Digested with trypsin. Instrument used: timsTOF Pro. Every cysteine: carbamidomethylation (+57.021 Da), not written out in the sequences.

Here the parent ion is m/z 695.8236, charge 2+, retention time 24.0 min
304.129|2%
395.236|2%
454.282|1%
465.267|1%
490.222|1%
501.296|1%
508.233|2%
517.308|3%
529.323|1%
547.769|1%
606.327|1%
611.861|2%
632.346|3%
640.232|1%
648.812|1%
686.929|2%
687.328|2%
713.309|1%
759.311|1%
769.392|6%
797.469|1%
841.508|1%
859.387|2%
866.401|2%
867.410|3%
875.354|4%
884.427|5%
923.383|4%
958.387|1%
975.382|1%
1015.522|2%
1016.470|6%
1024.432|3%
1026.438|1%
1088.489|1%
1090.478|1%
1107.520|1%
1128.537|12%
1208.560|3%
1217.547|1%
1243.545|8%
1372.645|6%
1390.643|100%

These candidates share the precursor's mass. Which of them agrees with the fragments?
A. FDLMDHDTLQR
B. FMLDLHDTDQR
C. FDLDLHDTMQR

The answer is A. Matched b and y fragment ions: 9 for A, 2 for B and 3 for C.

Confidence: 0.99
Peak annotations:
ion	m/z
y8(2+)	508.233
y4	517.308
y5	632.346
b6	759.311
y6	769.392
y7-H2O	866.401
y7-NH3	867.410
y7	884.427
b8	975.382
b9	1088.489
y9	1128.537
parent	1390.643